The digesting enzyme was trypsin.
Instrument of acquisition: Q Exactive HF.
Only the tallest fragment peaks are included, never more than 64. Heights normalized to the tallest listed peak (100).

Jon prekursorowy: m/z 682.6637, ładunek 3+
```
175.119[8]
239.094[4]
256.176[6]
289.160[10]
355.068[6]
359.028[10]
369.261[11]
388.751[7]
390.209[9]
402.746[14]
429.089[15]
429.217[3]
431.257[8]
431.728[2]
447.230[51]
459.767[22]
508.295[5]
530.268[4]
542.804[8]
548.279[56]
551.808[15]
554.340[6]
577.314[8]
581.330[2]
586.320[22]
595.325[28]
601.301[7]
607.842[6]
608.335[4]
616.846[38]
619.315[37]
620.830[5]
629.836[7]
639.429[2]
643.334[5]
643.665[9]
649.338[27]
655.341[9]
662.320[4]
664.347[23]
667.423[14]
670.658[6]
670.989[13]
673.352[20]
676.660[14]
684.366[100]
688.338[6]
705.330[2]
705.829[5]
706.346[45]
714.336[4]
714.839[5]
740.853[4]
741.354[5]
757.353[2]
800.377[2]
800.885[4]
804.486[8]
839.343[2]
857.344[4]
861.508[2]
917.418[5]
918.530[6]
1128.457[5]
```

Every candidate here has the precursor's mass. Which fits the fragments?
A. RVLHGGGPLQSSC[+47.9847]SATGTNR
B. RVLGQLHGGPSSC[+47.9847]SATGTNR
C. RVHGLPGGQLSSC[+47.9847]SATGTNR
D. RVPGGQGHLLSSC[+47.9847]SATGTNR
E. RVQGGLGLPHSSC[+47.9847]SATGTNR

B, i.e. RVLGQLHGGPSSC[+47.9847]SATGTNR.

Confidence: 0.90
Assigned peaks: 548.279: y5+, 447.230: y4+, 706.346: y7+, 619.315: y6+, 595.325: b12++, 586.320: b12-H2O++, 459.767: b9++, 551.808: b11++, 676.660: p-H2O+++, 667.423: b6+, 402.746: b7++, 369.261: b3+, 289.160: y2+, 390.209: y3+, 804.486: b7+, 542.804: b11-H2O++, 431.257: b8++, 175.119: y1+, 601.301: y6-H2O+, 688.338: y7-H2O+, 918.530: b9+, 554.340: b5+, 256.176: b2+, 705.829: b14-NH3++, 1128.457: y11+, 714.839: b14++ isotope, 508.295: b10++, 741.354: b15-H2O++ isotope, 714.336: b14++, 530.268: y5-H2O+, 857.344: y8+, 800.885: b16++ isotope, 740.853: b15-H2O++, 429.217: y4-H2O+, 861.508: b8+, 800.377: b16++, 639.429: a6+, 705.330: b14-H2O++